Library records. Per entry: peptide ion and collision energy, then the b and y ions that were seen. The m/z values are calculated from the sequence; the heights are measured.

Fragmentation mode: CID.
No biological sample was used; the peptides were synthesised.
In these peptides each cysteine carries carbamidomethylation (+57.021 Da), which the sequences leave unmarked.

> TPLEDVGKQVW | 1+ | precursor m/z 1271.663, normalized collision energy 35
432.224 1 y3
441.234 1 b4
556.261 5 b5
560.319 3 y4
617.341 11 y5
655.330 14 b6
712.351 5 b7
716.409 15 y6
831.436 6 y7
840.446 26 b8
960.479 7 y8
968.505 28 b9
1067.573 100 b10
1073.563 5 y9
1170.615 1 y10

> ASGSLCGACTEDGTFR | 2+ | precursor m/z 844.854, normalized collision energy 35
303.130 2 b4
322.187 6 y2
416.214 7 b5
423.235 3 y3
480.257 26 y4
557.235 1 y10²⁺
576.245 6 b6
595.283 24 y5
633.266 2 b7
637.250 19 y11²⁺
693.792 17 y12²⁺
704.303 11 b8
724.326 20 y6
737.308 8 y13²⁺
765.819 24 y14²⁺
809.335 8 y15²⁺
825.374 34 y7
864.334 4 b9
965.382 3 b10
985.404 74 y8
1056.442 23 y9
1094.424 7 b11
1113.463 100 y10
1209.451 16 b12
1266.473 2 b13
1273.494 75 y11
1367.520 4 b14
1386.578 8 y12
1473.610 1 y13
1514.589 4 b15
1530.631 1 y14

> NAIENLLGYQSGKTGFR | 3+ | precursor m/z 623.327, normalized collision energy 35
186.087 2 b2
299.171 12 b3
304.679 1 y5²⁺
322.187 1 y2
333.190 1 y6²⁺
376.706 2 y7²⁺
379.209 1 y3
428.214 2 b4
440.735 2 y8²⁺
480.257 2 y4
522.267 4 y9²⁺
542.257 1 b5
550.778 14 y10²⁺
607.320 15 y11²⁺
608.352 17 y5
655.341 3 b6
663.862 6 y12²⁺
665.373 1 y6
694.862 1 b13²⁺
720.883 20 y13²⁺
752.405 2 y7
768.425 3 b7
773.897 1 b15²⁺
785.405 100 y14²⁺
825.446 1 b8
847.431 1 b16²⁺
877.465 4 y16²⁺
880.464 1 y8
988.510 1 b9
1100.548 1 y10
1116.568 1 b10
1203.600 1 b11
1213.632 1 y11

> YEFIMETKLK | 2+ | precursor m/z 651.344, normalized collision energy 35
260.197 10 y2
293.113 57 b2
375.215 2 y6²⁺
388.292 4 y3
431.757 4 y7²⁺
440.182 52 b3
489.340 21 y4
505.291 52 y8²⁺
521.749 11 b8²⁺
553.266 13 b4
569.812 20 y9²⁺
578.291 4 b9²⁺
618.382 63 y5
684.306 8 b5
749.423 100 y6
813.349 8 b6
862.507 57 y7
914.396 6 b7
1009.575 85 y8
1042.491 6 b8
1138.618 6 y9
1155.575 20 b9

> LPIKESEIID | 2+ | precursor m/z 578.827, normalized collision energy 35
211.144 2 b2
247.129 17 y2
291.186 1 b5²⁺
324.228 3 b3
334.703 1 b6²⁺
360.213 2 y3
399.224 2 b7²⁺
417.216 1 y7²⁺
452.323 4 b4
455.766 40 b8²⁺
473.758 1 y8²⁺
489.255 9 y4
512.308 89 b9²⁺
522.285 21 y9²⁺
581.366 1 b5
668.398 3 b6
705.330 2 y6
797.440 12 b7
833.425 5 y7
910.524 100 b8
946.509 5 y8
1023.608 4 b9
1043.562 2 y9

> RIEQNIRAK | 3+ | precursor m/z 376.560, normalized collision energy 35
147.113 15 y1
200.121 9 b3²⁺
218.150 9 y2
244.171 21 y4²⁺
264.150 14 b4²⁺
270.192 55 b2
301.193 21 y5²⁺
321.172 13 b5²⁺
365.222 100 y6²⁺
399.235 79 b3
429.743 19 y7²⁺
455.764 60 b7²⁺
486.285 9 y8²⁺
487.335 40 y4
491.283 65 b8²⁺
527.294 44 b4
601.378 32 y5
641.337 26 b5
858.479 2 y7

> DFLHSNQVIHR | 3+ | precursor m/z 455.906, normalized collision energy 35
156.593 3 y2²⁺
175.119 38 y1
213.135 9 y3²⁺
257.126 2 b4²⁺
263.103 22 b2
312.178 24 y2
357.664 18 b6²⁺
376.187 10 b3
383.720 13 y6²⁺
421.693 49 b7²⁺
425.262 100 y3
427.236 48 y7²⁺
471.227 15 b8²⁺
495.765 31 y8²⁺
513.246 26 b4
524.330 41 y4
527.769 11 b9²⁺
552.307 54 y9²⁺
596.299 14 b10²⁺
600.278 7 b5
625.841 10 y10²⁺
652.389 4 y5
714.321 6 b6
766.432 2 y6
842.379 15 b7
853.464 3 y7
941.448 4 b8
1054.532 1 b9

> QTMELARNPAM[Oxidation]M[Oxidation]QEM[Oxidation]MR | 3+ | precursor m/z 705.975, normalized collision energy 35
227.101 1 y3²⁺
230.114 4 b2
306.159 2 y2
361.154 2 b3
415.713 2 b7²⁺
429.169 6 y6²⁺
453.195 10 y3
490.197 7 b4
502.687 22 y7²⁺
521.261 3 b9²⁺
538.206 5 y8²⁺
556.779 10 b10²⁺
582.237 13 y4
586.732 49 y9²⁺
603.281 12 b5
630.297 14 b11²⁺
643.753 18 y10²⁺
674.318 27 b6
710.296 3 y5
721.804 33 y11²⁺
757.323 100 y12²⁺
767.844 2 b13²⁺
813.865 45 y13²⁺
830.419 5 b7
832.365 5 b14²⁺
857.331 15 y6
878.386 38 y14²⁺
943.906 95 y15²⁺
944.462 95 b8
971.403 2 b16²⁺
994.430 7 y16²⁺
1004.367 30 y7
1041.515 1 b9
1075.404 4 y8
1112.552 1 b10
1172.457 2 y9
1286.500 1 y10

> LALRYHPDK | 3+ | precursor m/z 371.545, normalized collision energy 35
147.113 5 y1
180.100 4 y3²⁺
185.128 8 b2
227.660 1 b4²⁺
248.629 1 y4²⁺
262.140 2 y2
298.213 1 b3
309.192 1 b5²⁺
330.161 1 y5²⁺
359.193 24 y3
377.722 5 b6²⁺
408.212 3 y6²⁺
426.248 3 b7²⁺
454.314 1 b4
464.754 66 y7²⁺
483.761 18 b8²⁺
500.272 100 y8²⁺
617.377 1 b5
659.315 1 y5
754.436 4 b6
928.500 1 y7

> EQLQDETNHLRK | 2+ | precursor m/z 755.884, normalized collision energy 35
258.108 6 b2
303.214 10 y2
371.193 3 b3
416.298 15 y3
449.249 7 y7²⁺
499.251 7 b4
548.239 4 b9²⁺
553.357 24 y4
604.781 4 b10²⁺
614.278 15 b5
627.333 61 y10²⁺
667.400 18 y5
682.831 100 b11²⁺
691.363 87 y11²⁺
768.448 38 y6
844.368 1 b7
897.490 66 y7
1012.517 36 y8
1095.470 15 b9
1140.576 14 y9
1208.554 6 b10
1253.660 10 y10
1364.655 2 b11